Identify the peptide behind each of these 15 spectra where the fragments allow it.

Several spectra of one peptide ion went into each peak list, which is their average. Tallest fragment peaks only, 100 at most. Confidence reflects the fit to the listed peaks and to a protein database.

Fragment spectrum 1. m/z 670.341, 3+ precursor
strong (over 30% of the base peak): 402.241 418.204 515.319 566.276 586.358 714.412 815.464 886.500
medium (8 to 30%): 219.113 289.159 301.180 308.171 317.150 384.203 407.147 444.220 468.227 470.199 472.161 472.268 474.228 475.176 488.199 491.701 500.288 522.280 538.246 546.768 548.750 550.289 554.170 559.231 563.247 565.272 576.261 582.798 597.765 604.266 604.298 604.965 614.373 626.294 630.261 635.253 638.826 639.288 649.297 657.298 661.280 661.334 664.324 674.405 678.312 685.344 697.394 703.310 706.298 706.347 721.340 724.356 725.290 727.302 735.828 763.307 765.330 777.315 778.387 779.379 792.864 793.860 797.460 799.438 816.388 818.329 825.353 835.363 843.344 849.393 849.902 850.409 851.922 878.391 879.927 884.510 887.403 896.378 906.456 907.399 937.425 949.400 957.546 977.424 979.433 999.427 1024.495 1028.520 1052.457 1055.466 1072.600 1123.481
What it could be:
  AFAQFGSDLDAATQALLNR (99%)
Cleavages seen: 12 of 18
Explained peaks: y2 at 289.16, y3 at 402.24, y4 at 515.32, y5 at 586.36, y6 at 714.41, y7 at 815.46, y8 at 886.50, y9 at 957.55, b2 at 219.11, b4 at 418.20, b5 at 565.27, b9 at 937.43, b10 at 1052.46, b11 at 1123.48, y6-NH3 at 697.39, y7-H2O at 797.46, y13-H2O²⁺ at 685.34, y16-NH3²⁺ at 851.92, b6-H2O at 604.30, prec-H2O³⁺ at 664.32, internal FGSD at 407.15

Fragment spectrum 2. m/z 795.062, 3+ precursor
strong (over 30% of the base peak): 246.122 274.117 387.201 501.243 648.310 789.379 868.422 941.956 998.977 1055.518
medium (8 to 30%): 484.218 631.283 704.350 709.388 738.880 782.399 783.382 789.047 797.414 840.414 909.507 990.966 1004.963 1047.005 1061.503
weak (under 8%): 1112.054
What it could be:
  C[Carbamidomethyl]LLNFGDSITTDHISPAGSIHK (90%)
Cleavages seen: 9 of 21
Explained peaks: y7 at 709.39, y9 at 909.51, y14²⁺ at 738.88, y15²⁺ at 782.40, y17²⁺ at 868.42, y18²⁺ at 941.96, y19²⁺ at 998.98, y20²⁺ at 1055.52, y21²⁺ at 1112.05, b2 at 274.12, b3 at 387.20, b4 at 501.24, b5 at 648.31, y20-NH3²⁺ at 1047.01, b4-NH3 at 484.22, b5-NH3 at 631.28, a2 at 246.12, prec-H2O³⁺ at 789.05, prec-NH3³⁺ at 789.38

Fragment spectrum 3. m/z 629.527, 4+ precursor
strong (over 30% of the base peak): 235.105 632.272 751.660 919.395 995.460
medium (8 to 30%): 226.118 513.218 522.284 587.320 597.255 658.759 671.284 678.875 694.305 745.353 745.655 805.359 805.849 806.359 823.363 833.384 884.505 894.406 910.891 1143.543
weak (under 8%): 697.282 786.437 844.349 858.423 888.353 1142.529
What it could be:
  DFGDDKPMGWSHFTAEGDVEFK (90%)
Cleavages seen: 9 of 21
Explained peaks: y4 at 522.28, y7 at 823.36, y8 at 894.41, y9 at 995.46, y10 at 1142.53, y14²⁺ at 805.36, y16²⁺ at 919.40, y18³⁺ at 694.31, y20³⁺ at 751.66, y7-NH3 at 806.36, y16-NH3²⁺ at 910.89, b8-H2O at 888.35, a2 at 235.11, y14²⁺+i at 805.85, y10+i at 1143.54

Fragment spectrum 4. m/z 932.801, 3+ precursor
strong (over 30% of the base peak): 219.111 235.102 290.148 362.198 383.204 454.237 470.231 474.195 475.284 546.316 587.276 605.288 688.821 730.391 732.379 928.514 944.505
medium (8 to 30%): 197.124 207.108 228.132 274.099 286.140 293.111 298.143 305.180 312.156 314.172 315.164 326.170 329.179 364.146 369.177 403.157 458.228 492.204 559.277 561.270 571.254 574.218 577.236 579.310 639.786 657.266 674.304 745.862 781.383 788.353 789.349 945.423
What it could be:
  AFADSISNW[Oxidation]ADVVIAYEPVWAIGTGK (75%)
  AFADSISNWADVVIAYEPVW[Oxidation]AIGTGK (15%)
The doubt is over which residue is modified.
Explained peaks under the best match: y3 at 305.18, y4 at 362.20, y5 at 475.28, y6 at 546.32, y7 at 732.38, y9 at 928.51, b2 at 219.11, b3 at 290.15, b5 at 492.20, b6 at 605.29, b5-H2O at 474.20, b6-H2O at 587.28, b7-H2O at 674.30, b8-H2O at 788.35, b8-NH3 at 789.35, internal PV at 197.12, internal AY-CO at 207.11, internal AY at 235.10, internal ADS at 274.10, internal ADV at 286.14, internal YE at 293.11, internal DVV at 314.17, internal ISN at 315.16, internal EPV at 326.17, internal IGTG at 329.18, internal AYE at 364.15, internal PVW at 383.20, internal PVWA at 454.24

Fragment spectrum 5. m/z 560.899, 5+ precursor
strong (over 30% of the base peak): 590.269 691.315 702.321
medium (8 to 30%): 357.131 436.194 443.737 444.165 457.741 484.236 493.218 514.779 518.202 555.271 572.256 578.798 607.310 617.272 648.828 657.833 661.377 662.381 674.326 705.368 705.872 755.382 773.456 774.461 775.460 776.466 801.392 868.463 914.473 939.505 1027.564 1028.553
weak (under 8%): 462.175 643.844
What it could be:
  ALNEHHVLLEGTLLKPNMVTPGSDSK (90%)
Cleavages seen: 11 of 25
Explained peaks: y4 at 436.19, y5 at 493.22, y6 at 590.27, y7 at 691.32, b6 at 702.32, b7 at 801.39, b8 at 914.47, b8²⁺ at 457.74, b9 at 1027.56, b10²⁺ at 578.80, b11²⁺ at 607.31, b12²⁺ at 657.83, y6-H2O at 572.26, b12-H2O²⁺ at 648.83, b13-H2O²⁺ at 705.37, a6 at 674.33, internal PGSD at 357.13, internal PGSDS at 444.17, internal NEHH at 518.20, b13-H2O²⁺+i at 705.87, b9+i at 1028.55

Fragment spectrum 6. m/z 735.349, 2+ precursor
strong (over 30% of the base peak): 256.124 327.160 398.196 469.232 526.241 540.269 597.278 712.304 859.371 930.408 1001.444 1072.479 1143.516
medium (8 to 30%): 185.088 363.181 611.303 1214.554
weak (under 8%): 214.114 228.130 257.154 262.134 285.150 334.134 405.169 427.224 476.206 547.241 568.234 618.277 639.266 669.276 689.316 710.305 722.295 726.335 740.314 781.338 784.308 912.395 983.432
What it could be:
  [Acetyl]-AAAAAAAAFDAYTDK (99%)
Cleavages seen: 12 of 14
Explained peaks: y2 at 262.13, y3 at 363.18, y4 at 526.24, y5 at 597.28, y6 at 712.30, y7 at 859.37, y8 at 930.41, y9 at 1001.44, y10 at 1072.48, y11 at 1143.52, y12 at 1214.55, b2 at 185.09, b3 at 256.12, b4 at 327.16, b5 at 398.20, b6 at 469.23, b7 at 540.27, b8 at 611.30, y8-H2O at 912.40, y9-H2O at 983.43, a3 at 228.13, prec-H2O²⁺ at 726.34, internal AAA at 214.11, internal AAAA at 285.15, internal AFD at 334.13, internal AAFD at 405.17

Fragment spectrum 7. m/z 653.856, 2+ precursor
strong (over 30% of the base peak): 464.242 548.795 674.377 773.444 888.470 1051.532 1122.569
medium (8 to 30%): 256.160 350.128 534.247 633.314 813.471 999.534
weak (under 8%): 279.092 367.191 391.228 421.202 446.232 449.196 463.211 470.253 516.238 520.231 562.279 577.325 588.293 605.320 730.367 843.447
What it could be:
  ALAYDVPIPGYK (99%)
Cleavages seen: 8 of 11
Explained peaks: y3 at 367.19, y4 at 464.24, y5 at 577.33, y6 at 674.38, y7 at 773.44, y8 at 888.47, y9 at 1051.53, y10 at 1122.57, b3 at 256.16, b5 at 534.25, b6 at 633.31, b7 at 730.37, b8 at 843.45, y4-H2O at 446.23, b5-H2O at 516.24, a6 at 605.32, internal YD at 279.09, internal AYD at 350.13, internal AYDV at 449.20, internal LAYD at 463.21

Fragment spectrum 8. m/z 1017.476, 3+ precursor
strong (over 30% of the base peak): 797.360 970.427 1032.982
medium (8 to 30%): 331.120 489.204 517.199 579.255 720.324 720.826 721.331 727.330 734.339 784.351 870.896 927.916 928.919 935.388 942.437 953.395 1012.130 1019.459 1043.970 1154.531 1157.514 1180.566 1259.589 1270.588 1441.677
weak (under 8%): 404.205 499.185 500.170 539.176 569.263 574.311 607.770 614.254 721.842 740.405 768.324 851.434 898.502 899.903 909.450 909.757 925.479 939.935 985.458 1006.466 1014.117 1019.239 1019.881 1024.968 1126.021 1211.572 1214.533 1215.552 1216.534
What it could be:
  DTNWPLGW[Oxidation]PIGGFPGPQGPYYC[Carbamidomethyl]GIGAEK (98%)
Cleavages seen: 15 of 27
Explained peaks: y4 at 404.21, y6 at 574.31, y7 at 734.34, y10 at 1157.51, y10²⁺ at 579.26, y11 at 1214.53, y11²⁺ at 607.77, y13²⁺ at 720.32, y15²⁺ at 797.36, y16²⁺ at 870.90, y18²⁺ at 927.92, y20²⁺ at 1032.98, b3 at 331.12, b4 at 517.20, b5 at 614.25, b6 at 727.33, b7 at 784.35, b4-H2O at 499.19, b4-NH3 at 500.17, a4 at 489.20, y13²⁺+i at 720.83, y13²⁺+2i at 721.33, y13²⁺+3i at 721.84

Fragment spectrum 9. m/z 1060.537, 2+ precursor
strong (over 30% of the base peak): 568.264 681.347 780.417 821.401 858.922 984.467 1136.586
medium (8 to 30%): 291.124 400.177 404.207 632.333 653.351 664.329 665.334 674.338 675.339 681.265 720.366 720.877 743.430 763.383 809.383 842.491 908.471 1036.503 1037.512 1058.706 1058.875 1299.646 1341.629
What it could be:
  ANVDPALVQEVYFGNVLSAN (99%)
Cleavages seen: 11 of 19
Explained peaks: y3 at 291.12, y4 at 404.21, y7 at 674.34, y8 at 821.40, y9 at 984.47, b4 at 400.18, b6 at 568.26, b7 at 681.35, b8 at 780.42, b9 at 908.47, b10 at 1037.51, b11 at 1136.59, b12 at 1299.65, b7-NH3 at 664.33, b8-NH3 at 763.38, a7 at 653.35

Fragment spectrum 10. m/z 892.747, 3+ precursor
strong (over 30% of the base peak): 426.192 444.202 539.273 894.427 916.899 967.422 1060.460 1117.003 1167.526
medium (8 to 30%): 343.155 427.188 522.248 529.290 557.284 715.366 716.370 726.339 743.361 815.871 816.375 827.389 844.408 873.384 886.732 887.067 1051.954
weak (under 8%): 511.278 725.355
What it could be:
  DNLTLWTSDTNEDGGDEIKDAAAPK (90%)
Cleavages seen: 8 of 24
Explained peaks: y16²⁺ at 815.87, y17²⁺ at 873.38, y18²⁺ at 916.90, y19²⁺ at 967.42, y20²⁺ at 1060.46, y21²⁺ at 1117.00, y22²⁺ at 1167.53, y23³⁺ at 816.38, b3 at 343.16, b4 at 444.20, b5 at 557.28, b6 at 743.36, b7 at 844.41, y20-NH3²⁺ at 1051.95, b4-H2O at 426.19, b5-H2O at 539.27, b6-H2O at 725.36, b6-NH3 at 726.34, b7-NH3 at 827.39, a5 at 529.29, a6 at 715.37, prec-H2O³⁺ at 886.73, prec-NH3³⁺ at 887.07, b4-H2O+i at 427.19

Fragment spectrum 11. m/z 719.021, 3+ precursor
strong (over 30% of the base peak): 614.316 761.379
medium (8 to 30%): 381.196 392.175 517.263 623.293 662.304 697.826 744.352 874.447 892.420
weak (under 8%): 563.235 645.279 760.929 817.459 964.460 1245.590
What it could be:
  DLYGNVVLSGGSTMFPGIGDR (90%)
Cleavages seen: 9 of 20
Explained peaks: y5 at 517.26, y6 at 614.32, y7²⁺ at 381.20, y8 at 892.42, y14²⁺ at 697.83, b3 at 392.18, b5 at 563.24, b6 at 662.30, b7 at 761.38, b8 at 874.45, b6-NH3 at 645.28, b7-NH3 at 744.35, b13-H2O at 1245.59

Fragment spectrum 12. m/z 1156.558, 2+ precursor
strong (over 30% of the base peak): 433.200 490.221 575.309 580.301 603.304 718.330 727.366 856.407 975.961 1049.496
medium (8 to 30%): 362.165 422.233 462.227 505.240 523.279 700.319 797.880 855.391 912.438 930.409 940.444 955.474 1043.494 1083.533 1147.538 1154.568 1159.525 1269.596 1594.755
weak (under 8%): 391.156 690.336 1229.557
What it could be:
  DVFAGIDPDLDAQVEFGTFQK (99%)
Cleavages seen: 16 of 20
Explained peaks: y3 at 422.23, y4 at 523.28, y5 at 580.30, y6 at 727.37, y7 at 856.41, y8 at 955.47, y9 at 1083.53, y10 at 1154.57, y11 at 1269.60, y14 at 1594.76, y14²⁺ at 797.88, y15²⁺ at 855.39, y17²⁺ at 940.44, y18²⁺ at 975.96, y19²⁺ at 1049.50, b3 at 362.17, b4 at 433.20, b5 at 490.22, b6 at 603.30, b7 at 718.33, b9 at 930.41, b10 at 1043.49, b12 at 1229.56, b7-H2O at 700.32, a5 at 462.23, a6 at 575.31, a7 at 690.34, prec-H2O²⁺ at 1147.54

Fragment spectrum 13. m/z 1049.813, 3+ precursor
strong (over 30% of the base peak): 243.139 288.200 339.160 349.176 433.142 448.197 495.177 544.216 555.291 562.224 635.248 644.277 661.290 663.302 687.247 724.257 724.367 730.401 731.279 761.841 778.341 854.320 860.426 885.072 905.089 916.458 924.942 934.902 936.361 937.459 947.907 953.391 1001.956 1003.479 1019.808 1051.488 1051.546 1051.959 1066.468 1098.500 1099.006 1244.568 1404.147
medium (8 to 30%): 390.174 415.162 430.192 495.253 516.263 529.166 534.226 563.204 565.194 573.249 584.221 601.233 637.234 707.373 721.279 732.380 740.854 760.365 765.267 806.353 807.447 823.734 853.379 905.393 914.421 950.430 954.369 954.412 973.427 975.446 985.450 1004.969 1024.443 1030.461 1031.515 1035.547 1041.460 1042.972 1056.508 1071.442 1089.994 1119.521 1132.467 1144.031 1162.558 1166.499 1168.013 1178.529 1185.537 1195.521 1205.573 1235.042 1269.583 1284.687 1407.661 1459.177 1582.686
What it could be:
  DAPMFVVGVNEDKYTSDVNIVSNASC[Carbamidomethyl]TTN (90%)
Cleavages seen: 12 of 28
Explained peaks: y4 at 495.18, y8 at 854.32, y9 at 953.39, y10 at 1066.47, y15 at 1582.69, b4 at 415.16, b5 at 562.22, b6 at 661.29, b7 at 760.37, b9 at 916.46, b10 at 1030.46, b17²⁺ at 934.90, b19²⁺ at 1041.46, y5-NH3 at 565.19, y6-H2O at 635.25, y9-NH3 at 936.36, y22-H2O²⁺ at 1185.54, y23-H2O²⁺ at 1235.04, b5-H2O at 544.22, b18-H2O²⁺ at 975.45, a5 at 534.23, internal NASC[Carbamidomethyl] at 433.14

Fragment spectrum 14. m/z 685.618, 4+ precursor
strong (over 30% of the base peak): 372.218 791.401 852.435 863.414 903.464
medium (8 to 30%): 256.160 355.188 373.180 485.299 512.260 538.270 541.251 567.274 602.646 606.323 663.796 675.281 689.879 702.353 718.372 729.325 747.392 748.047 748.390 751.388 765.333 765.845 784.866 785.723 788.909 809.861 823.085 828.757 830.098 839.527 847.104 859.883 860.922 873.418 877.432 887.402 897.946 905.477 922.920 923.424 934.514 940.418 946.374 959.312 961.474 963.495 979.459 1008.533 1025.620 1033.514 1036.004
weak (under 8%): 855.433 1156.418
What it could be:
  AIAIMSHPIPNTN[Deamidated]ESHSVQIILPQK (80%)
  AIAIMSHPIPN[Deamidated]TNESHSVQIILPQK (10%)
The doubt is over which residue is modified.
Explained peaks under the best match: y3 at 372.22, y4 at 485.30, y7 at 839.53, y9 at 1025.62, y12²⁺ at 689.88, y13²⁺ at 747.39, y16²⁺ at 903.46, y16³⁺ at 602.65, y18²⁺ at 1008.53, y19³⁺ at 718.37, y22³⁺ at 828.76, y23³⁺ at 852.44, b3 at 256.16, b9 at 934.51, y3-NH3 at 355.19, y14-H2O²⁺ at 788.91

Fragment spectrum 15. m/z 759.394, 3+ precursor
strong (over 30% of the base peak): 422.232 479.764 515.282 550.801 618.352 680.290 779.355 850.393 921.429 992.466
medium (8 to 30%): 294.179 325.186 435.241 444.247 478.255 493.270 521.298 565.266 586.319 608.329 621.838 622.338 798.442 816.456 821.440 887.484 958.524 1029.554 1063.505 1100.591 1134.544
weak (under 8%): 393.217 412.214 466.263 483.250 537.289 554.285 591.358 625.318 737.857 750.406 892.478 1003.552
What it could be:
  [Acetyl]-AAPPVQPVPTAAAAAAAVN[Deamidated]GDAFR (90%)
Cleavages seen: 11 of 23
Explained peaks: y3 at 393.22, y5 at 565.27, y6 at 680.29, y7 at 779.36, y8 at 850.39, y9 at 921.43, y10 at 992.47, y11 at 1063.51, y12 at 1134.54, y16²⁺ at 737.86, b5 at 478.26, internal PPV at 294.18, internal PVQ at 325.19, internal PTAAA at 412.21, internal PPVQ at 422.23, internal PVPTA at 466.26, internal PTAAAA at 483.25, internal PVQPV at 521.30, internal PVPTAA at 537.29, internal PPVQPV at 618.35

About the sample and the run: Species: Zea mays. Fragmented using CID.